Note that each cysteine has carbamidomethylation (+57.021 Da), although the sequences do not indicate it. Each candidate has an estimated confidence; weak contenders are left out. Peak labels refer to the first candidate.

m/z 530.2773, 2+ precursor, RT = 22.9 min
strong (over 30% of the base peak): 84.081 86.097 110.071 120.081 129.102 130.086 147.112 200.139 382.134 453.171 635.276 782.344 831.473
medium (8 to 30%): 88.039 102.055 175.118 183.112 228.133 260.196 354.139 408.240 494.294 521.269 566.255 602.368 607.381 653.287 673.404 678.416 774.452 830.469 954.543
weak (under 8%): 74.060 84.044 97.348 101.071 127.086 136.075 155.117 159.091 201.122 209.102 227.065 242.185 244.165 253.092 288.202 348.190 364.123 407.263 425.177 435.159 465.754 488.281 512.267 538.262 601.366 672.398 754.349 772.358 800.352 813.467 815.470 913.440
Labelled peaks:
y1: 147.112
y2: 260.196
y3: 407.263
y4: 494.294
y5: 607.381
y6: 678.416
y7: 815.470
y7^2: 408.240
y8^2: 465.754
b3: 382.134
b4: 453.171
b5: 566.255
b6: 653.287
b7: 800.352
b8: 913.440
y1-H2O: 129.102
y1-NH3: 130.086
y2-H2O: 242.185
b2-H2O: 227.065
b3-H2O: 364.123
b4-H2O: 435.159
b6-H2O: 635.276
b7-H2O: 782.344
a1: 102.055
a3: 354.139
a4: 425.177
a5: 538.262
a7: 772.358
precursor-H2O^2: 521.269
internal LS-H2O: 183.112
internal LS: 201.122
internal HA: 209.102
internal DH: 253.092
internal LSF: 348.190
Imm-K-NH3: 84.081
Imm-L/I: 86.097
Imm-D: 88.039
Imm-H: 110.071
Imm-F: 120.081
Possible sequences:
1. [Acetyl]-SDHALSFLK, probability 0.99
Mods: acetylation on the N-terminus
Calculated monoisotopic mass: 1058.5397 Da
Intensity explained: 74%
Cleavages seen: 8 of 8
Residues whose order the peaks leave open: none

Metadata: Sample origin: Canis lupus lupus. The study tests whether an injectable silk fibroin hydrogel containing magnetic nanohydroxyapatite and/or osteogenic growth peptide promotes osteogenic differentiation of canine periodontal ligament stem cells. Proteomics of cells cultured with the different hydrogel formulations was used to identify the signalling pathways involved. Conditions of this sample: material: periodontal ligament stem cells. Proteolysis: trypsin. Run on Q Exactive.